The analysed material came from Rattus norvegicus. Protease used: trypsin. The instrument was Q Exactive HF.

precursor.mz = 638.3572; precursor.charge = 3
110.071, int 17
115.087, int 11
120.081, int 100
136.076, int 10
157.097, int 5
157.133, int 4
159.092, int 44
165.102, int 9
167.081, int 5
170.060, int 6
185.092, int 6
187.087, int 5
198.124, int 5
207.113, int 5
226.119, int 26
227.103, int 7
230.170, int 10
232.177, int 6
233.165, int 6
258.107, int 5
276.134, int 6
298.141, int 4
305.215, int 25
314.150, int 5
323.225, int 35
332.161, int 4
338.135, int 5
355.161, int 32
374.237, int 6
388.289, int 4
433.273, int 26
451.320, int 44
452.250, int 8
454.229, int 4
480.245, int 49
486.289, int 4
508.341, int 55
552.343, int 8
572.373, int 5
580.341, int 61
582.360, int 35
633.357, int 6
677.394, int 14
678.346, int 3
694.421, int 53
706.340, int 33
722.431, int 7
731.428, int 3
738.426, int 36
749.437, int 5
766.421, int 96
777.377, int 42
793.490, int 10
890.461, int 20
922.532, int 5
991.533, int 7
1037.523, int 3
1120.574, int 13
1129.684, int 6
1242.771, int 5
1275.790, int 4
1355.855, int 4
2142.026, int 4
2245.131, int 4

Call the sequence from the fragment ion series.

For the precursor at m/z 638.3572 in charge state 3+, the neutral mass is 1912.050 Da.

y series from the C-terminal end, starting value H2O + H+ (19.018):
y1 451.320: +432.302 = K(+304.21)
y2 508.341: +57.021 = G
y3 694.421: +186.080 = W
y4 793.490: +99.069 = V
y5 922.532: +129.042 = E
Going from the last y ion to the whole peptide (MH+): 990.53 = an open gap

Start at 1.007 (a proton) and follow the b series from the N-terminus:
b1 433.273: +432.266 = Q with the terminal +304.21
b2 580.341: +147.068 = F
b3 766.421: +186.080 = W
b5 991.533: +225.112 = perhaps P + Q (order unknown)
b6 1120.574: +129.041 = E

Sequence with mass gaps: (+304.21)-QFW<225.112>EVWGK(+304.21).

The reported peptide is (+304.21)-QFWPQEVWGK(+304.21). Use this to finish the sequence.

225.112: PQ, 225.111 by calculation
Calculated mass 1912.049 Da; observed 1912.050 Da.

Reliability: secure
Assignments:
m/z 451.320: y1
m/z 508.341: y2
m/z 694.421: y3
m/z 793.490: y4
m/z 922.532: y5
m/z 433.273: b1
m/z 580.341: b2
m/z 766.421: b3
m/z 991.533: b5
m/z 1120.574: b6
m/z 677.394: y3-17
m/z 552.343: a2
m/z 738.426: a3
m/z 198.124: int. PQ-28
m/z 226.119: int. PQ
m/z 258.107: int. QE
m/z 355.161: int. PQE
m/z 454.229: int. PQEV
m/z 120.081: F immonium
m/z 159.092: W immonium
m/z 305.215: intact tag